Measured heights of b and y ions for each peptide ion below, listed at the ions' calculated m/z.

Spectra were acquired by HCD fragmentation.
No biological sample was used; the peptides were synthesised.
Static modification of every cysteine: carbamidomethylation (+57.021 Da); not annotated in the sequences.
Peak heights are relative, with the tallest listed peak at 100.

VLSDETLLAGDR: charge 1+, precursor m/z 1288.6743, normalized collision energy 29
175.119(68) y1, 290.146(3) y2, 347.167(6) y3, 418.204(11) y4, 531.289(7) y5,
644.373(6) y6, 645.309(9) b6, 745.420(29) y7, 758.393(14) b7, 871.477(8) b8,
874.463(100) y8, 942.514(6) b9, 989.490(4) y9, 1076.522(5) y10, 1114.563(4) b11

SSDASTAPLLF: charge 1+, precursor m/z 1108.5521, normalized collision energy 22
279.170(3) y2, 361.135(2) b4, 489.307(100) y4, 549.215(2) b6, 560.344(14) y5,
620.252(21) b7, 661.392(3) y6, 717.305(2) b8, 748.424(2) y7, 830.389(11) b9,
943.473(22) b10

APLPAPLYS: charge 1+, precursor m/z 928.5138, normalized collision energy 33
169.097(30) b2, 269.113(22) y2, 282.181(31) b3, 379.234(63) b4, 382.197(3) y3,
450.271(30) b5, 479.250(100) y4, 550.287(8) y5, 647.340(52) y6, 660.408(7) b7,
760.424(4) y7, 823.471(6) b8, 857.477(3) y8

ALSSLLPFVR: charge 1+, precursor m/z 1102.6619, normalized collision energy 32
175.119(100) y1, 359.193(33) b4, 472.277(69) b5, 518.309(100) y4, 585.361(20) b6

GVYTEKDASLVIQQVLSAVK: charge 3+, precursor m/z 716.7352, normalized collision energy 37
147.113(59) y1, 157.097(11) b2, 246.181(34) y2, 317.218(28) y3, 320.160(12) b3,
404.250(100) y4, 421.208(14) b4, 517.334(80) y5, 532.767(6) b10^2, 550.251(15) b5,
582.301(5) b11^2, 616.403(61) y6, 678.346(14) b6, 744.461(69) y7, 793.373(19) b7,
864.410(22) b8, 872.520(74) y8, 951.442(60) b9, 985.604(57) y9, 1064.526(64) b10,
1084.672(14) y10, 1163.594(42) b11

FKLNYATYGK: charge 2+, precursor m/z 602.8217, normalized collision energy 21
147.113(2) y1, 204.134(8) y2, 276.171(52) b2, 367.198(6) y3, 389.255(11) b3,
468.245(7) y4, 503.298(2) b4, 529.287(22) y9^2, 539.282(8) y5, 666.361(3) b5,
702.346(9) y6, 737.398(3) b6, 816.389(24) y7, 838.446(2) b7, 929.473(100) y8,
1001.509(7) b8, 1058.531(2) b9

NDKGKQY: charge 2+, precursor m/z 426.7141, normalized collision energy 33
182.081(100) y1, 230.077(35) b2, 272.148(11) b5^2, 310.140(42) y2, 312.179(21) y5^2,
336.177(21) b6^2, 358.172(14) b3, 369.693(42) y6^2, 415.194(32) b4, 438.235(12) y3,
495.256(56) y4, 543.289(49) b5, 623.351(68) y5, 671.347(14) b6, 738.378(54) y6

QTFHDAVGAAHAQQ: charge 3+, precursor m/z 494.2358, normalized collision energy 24
147.076(38) y1, 230.114(3) b2, 275.135(4) y2, 313.156(2) y6^2, 315.138(9) b5^2,
346.172(2) y3, 350.656(30) b6^2, 377.182(19) b3, 400.190(11) b7^2, 428.701(4) b8^2,
483.231(13) y4, 514.241(2) b4, 552.763(3) y11^2, 554.268(15) y5, 568.268(3) b11^2,
603.786(9) b12^2, 625.305(13) y6, 626.297(11) y12^2, 629.268(2) b5, 667.815(27) b13^2,
676.821(8) y13^2, 682.327(100) y7, 700.305(27) b6, 781.395(17) y8, 799.373(7) b7,
852.432(4) y9, 856.395(3) b8, 967.459(2) y10

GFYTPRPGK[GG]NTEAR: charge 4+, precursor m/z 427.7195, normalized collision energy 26
175.119(1) y1, 205.097(5) b2, 246.156(5) y2, 375.199(3) y3, 413.890(18) y10^3,
447.573(6) y11^3, 476.246(3) y4, 493.754(4) y8^2, 501.927(2) y12^3, 571.805(2) y9^2,
590.289(3) y5, 620.331(100) y10^2, 670.855(8) y11^2, 986.501(1) y8

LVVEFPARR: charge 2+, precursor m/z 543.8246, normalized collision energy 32
175.119(67) y1, 213.160(100) b2, 250.159(6) y4^2, 312.228(19) b3, 323.693(72) y5^2,
331.220(2) y2, 388.214(11) y6^2, 402.257(3) y3, 437.748(71) y7^2, 441.271(16) b4,
487.283(30) y8^2, 499.310(48) y4, 646.378(27) y5, 685.392(2) b6, 775.421(27) y6,
874.489(35) y7, 912.530(14) b8, 973.558(3) y8